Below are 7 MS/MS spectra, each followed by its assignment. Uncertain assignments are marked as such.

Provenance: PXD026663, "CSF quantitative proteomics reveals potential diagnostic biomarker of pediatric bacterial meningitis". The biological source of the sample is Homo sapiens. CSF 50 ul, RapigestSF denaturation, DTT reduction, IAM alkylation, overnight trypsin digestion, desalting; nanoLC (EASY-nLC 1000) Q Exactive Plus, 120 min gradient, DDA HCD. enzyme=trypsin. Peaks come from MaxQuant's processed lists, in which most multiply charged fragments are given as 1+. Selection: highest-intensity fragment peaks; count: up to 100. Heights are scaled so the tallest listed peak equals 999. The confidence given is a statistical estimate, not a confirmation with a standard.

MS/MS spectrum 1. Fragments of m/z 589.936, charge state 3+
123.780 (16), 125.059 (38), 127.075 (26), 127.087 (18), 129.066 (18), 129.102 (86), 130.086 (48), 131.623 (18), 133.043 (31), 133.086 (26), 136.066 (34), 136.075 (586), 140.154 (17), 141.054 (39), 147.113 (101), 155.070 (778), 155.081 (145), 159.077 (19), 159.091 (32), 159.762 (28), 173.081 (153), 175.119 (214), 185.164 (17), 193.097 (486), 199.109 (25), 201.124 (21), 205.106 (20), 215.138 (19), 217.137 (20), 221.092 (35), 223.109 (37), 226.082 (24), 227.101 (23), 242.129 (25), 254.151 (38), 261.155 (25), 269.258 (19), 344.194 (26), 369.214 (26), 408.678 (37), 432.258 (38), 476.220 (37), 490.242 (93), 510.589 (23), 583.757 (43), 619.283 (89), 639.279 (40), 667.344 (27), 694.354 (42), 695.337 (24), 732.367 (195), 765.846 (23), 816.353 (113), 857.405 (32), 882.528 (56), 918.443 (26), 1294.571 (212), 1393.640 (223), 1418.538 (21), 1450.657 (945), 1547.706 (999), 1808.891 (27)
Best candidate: GYPGVQAPEDLEWER and a sodium ion in place of a proton (+21.982 Da), position not fixed by the fragments 0.90
Fragment annotation:
ion	m/z
y13	1547.706
y12	1450.657
imm Y	136.075
a2	193.097
y11	1393.640
y1	175.119
y10	1294.571
y5	732.367
int PG	155.081
y3	490.242
y4	619.283
y9^2	583.757
y10-NH3^2	639.279
int PGV	254.151
b2	221.092
imm W	159.091
y13-NH3^2	765.846
int PG-CO	127.087

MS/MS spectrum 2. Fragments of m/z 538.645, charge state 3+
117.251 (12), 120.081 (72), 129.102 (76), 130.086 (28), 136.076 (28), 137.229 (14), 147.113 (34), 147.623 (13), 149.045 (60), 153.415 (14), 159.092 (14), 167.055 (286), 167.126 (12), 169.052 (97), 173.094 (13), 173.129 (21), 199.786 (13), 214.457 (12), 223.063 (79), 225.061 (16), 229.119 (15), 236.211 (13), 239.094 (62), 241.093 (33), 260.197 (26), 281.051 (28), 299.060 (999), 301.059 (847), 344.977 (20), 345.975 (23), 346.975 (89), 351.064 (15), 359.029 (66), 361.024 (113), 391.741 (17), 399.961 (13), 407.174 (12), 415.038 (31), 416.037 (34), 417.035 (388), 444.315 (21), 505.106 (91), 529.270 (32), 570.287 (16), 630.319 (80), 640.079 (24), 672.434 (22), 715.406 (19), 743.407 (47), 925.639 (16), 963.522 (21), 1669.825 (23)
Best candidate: [+57.0215]-SRLDTLAQEVALLK 0.20; alternatively SRLD[+57.0215]TLAQEVALLK 0.10; alternatively something else 0.70
Same sequence; the site is what is uncertain.
Fragment annotation for the leading candidate:
ion	m/z
b5	630.319
y1-H2O	129.102
b6	743.407
y1	147.113
b4	529.270
y1-NH3	130.086
y2	260.197
y6	672.434
y4	444.315
a6	715.406
y7-H2O^2	391.741

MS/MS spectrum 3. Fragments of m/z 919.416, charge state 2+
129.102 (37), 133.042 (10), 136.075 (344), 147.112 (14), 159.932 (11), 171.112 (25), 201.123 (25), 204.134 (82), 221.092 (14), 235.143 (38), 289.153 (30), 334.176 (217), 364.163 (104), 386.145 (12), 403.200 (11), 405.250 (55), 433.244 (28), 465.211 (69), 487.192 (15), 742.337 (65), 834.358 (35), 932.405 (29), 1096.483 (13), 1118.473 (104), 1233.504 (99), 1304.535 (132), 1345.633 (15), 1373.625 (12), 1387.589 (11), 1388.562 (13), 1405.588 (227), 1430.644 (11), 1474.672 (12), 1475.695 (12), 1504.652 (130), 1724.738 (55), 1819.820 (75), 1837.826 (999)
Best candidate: LGYVTADGETSGSITC[+57.0215]GK + a sodium ion in place of a proton (+21.982 Da) (site open) 0.90
Fragment annotation:
ion	m/z
prec	1837.826
imm Y	136.075
y14	1405.588
b3	334.176
y13	1304.535
y15	1504.652
y3	364.163
y12	1233.504
y2	204.134
y4	465.211
b7	742.337
y17	1724.738
a4	405.250
y1-H2O	129.102
y16^2	834.358
b4	433.244
b2	171.112
int VT	201.123
int GY	221.092
y1	147.112
y14-NH3	1388.562
y11	1096.483
b14	1373.625
b15	1474.672
y14-H2O	1387.589
imm C(cam)	133.042

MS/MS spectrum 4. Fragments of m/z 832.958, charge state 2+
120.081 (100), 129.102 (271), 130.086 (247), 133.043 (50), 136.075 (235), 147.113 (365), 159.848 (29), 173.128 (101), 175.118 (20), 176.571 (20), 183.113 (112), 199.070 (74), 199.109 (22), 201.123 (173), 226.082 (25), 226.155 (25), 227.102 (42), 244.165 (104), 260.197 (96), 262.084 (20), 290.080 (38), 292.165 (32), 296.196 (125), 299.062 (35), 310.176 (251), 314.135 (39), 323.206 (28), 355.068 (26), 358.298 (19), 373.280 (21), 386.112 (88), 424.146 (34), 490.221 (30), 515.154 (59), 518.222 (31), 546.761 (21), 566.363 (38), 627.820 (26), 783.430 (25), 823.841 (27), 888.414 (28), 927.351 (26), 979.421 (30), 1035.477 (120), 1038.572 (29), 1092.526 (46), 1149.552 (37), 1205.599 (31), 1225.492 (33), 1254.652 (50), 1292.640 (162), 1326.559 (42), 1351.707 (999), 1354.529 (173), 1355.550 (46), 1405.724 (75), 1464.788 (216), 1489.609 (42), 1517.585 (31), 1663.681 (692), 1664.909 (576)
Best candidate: VTIPTDLIASSGDIIK, carrying a sodium ion in place of a proton (+21.982 Da) at an undetermined site 0.90
Fragment annotation:
ion	m/z
y13	1351.707
prec	1664.909
y1	147.113
y1-H2O	129.102
y1-NH3	130.086
y14	1464.788
b2	201.123
b13	1292.640
b3-H2O	296.196
b2-H2O	183.113
a2	173.128
y2	260.197
b14	1405.724
y12	1254.652
int PTD	314.135
y10	1038.572
y15^2	783.430
int PT	199.109
y3	373.280

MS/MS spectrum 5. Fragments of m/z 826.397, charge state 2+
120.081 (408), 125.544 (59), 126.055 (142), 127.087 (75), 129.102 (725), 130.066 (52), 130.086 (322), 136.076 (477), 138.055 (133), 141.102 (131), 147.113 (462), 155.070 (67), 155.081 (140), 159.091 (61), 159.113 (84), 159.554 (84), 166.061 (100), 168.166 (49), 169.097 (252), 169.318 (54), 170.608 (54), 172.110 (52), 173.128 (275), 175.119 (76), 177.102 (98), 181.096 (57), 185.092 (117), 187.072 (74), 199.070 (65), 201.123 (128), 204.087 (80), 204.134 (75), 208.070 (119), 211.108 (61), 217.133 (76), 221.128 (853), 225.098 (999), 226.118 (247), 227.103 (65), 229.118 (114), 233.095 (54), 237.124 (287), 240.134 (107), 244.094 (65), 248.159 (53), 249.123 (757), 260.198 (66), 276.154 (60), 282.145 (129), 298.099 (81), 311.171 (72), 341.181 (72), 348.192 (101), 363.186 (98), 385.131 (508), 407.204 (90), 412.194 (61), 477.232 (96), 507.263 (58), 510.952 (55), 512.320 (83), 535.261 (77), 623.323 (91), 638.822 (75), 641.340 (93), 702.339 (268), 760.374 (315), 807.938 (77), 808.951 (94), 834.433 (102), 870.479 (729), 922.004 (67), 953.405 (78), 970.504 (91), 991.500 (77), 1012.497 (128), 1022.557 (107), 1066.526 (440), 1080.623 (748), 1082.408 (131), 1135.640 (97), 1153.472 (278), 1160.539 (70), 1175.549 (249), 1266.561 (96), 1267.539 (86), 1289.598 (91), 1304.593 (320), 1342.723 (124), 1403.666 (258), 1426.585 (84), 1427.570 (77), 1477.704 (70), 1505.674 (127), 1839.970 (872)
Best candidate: TFVEYLNAVTESEK with a sodium ion in place of a proton (+21.982 Da); the site is not settled 0.90
Fragment annotation:
ion	m/z
a2	221.128
b2	249.123
y1-H2O	129.102
imm Y	136.076
y1	147.113
imm F	120.081
y1-NH3	130.086
y11	1304.593
y12^2	702.339
y12	1403.666
y10	1175.549
y9	1012.497
b13	1505.674
b3	348.192
y3	363.186
b4	477.232
b11	1289.598
y2	276.154

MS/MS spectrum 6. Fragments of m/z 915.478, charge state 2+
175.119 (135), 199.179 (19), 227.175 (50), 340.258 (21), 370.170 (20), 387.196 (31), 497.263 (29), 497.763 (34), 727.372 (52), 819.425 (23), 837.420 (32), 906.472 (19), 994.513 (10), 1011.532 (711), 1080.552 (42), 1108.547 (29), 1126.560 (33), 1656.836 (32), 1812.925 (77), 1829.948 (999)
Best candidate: LLIYSNN[+0.9840]QRPSGVPDR 0.90
Mods: deamidation on N7
Backbone bonds with an ion: 7 of 15
Residues the ladder does not order: Y4-N6, Q8-R9, P10-V13, P14-D15
Fragment annotation:
ion	m/z
prec	1829.948
y9	1011.532
y1	175.119
y7	727.372
b2	227.175
y9-H2O^2 iso1	497.763
y10	1126.560
y3	387.196
y9-H2O^2	497.263
y10-H2O	1108.547
b7	819.425
b3	340.258
y3-NH3	370.170
prec-H2O^2	906.472
a2	199.179
y9-NH3	994.513

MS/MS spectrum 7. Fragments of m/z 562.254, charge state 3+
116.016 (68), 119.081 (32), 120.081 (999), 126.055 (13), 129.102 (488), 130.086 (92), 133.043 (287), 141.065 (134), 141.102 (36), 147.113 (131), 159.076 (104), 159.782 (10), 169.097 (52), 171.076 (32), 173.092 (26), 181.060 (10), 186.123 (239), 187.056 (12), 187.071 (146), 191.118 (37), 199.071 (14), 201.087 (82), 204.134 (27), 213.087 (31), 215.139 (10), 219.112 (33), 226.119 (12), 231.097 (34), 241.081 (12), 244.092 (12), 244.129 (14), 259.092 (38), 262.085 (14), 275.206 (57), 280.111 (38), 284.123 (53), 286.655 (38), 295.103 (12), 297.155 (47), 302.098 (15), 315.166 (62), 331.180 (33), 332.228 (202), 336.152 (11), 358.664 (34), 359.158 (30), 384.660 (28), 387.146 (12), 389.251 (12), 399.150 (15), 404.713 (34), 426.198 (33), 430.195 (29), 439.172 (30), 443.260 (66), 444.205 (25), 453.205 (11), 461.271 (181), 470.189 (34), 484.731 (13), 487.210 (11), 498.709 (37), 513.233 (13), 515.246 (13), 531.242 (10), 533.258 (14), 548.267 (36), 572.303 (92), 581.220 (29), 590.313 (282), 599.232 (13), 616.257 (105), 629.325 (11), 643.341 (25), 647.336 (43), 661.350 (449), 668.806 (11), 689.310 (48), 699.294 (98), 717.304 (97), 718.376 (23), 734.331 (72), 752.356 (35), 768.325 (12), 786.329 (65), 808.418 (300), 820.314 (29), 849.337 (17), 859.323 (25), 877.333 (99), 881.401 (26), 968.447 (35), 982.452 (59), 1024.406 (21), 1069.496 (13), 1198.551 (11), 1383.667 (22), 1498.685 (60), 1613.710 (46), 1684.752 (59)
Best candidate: ADDK[+57.0215]ETC[+57.0215]FAEEGKK 0.70; alternatively [+57.0215]-ADDKETC[+57.0215]FAEEGKK 0.10; alternatively ADDKE[+57.0215]TC[+57.0215]FAEEGKK 0.10; alternatively something else 0.10
Same sequence; the site is what is uncertain.
Fragment annotation for the leading candidate:
ion	m/z
imm F	120.081
y1-H2O	129.102
y6	661.350
y7	808.418
imm C(cam)	133.043
y5	590.313
int GK	186.123
y3	332.228
y4	461.271
b2	187.071
y1	147.113
b5	616.257
a2	159.076
b7	877.333
b6-H2O	699.294
b6	717.304
y1-NH3	130.086
y5-H2O	572.303
int AE	201.087
y4-H2O	443.260
int K[+57.0215]E	315.166
y12	1498.685
prec	1684.752
y2	275.206
a6	689.310
int K[+57.0215]E-H2O	297.155
y13	1613.710
int EE	259.092
y5-H2O^2	286.655
int FA-CO	191.118
y8	968.447
b4-NH3	470.189
int ET	231.097
y7^2	404.713
y6^2	331.180
int FA	219.112
int ET-H2O	213.087
b6^2	359.158
b7^2	439.172
int DK[+57.0215]E	430.195
int AE-CO	173.092
y6-H2O	643.341
int EEGK	444.205
b7-H2O	859.323
y11	1383.667
b8	1024.406
a7	849.337
b3	302.098
int TC[+57.0215]	262.085
y9	1069.496
y8^2	484.731
b5-NH3	599.232
int EE-H2O	241.081
b4	487.210
y10	1198.551
int DK[+57.0215]ET	531.242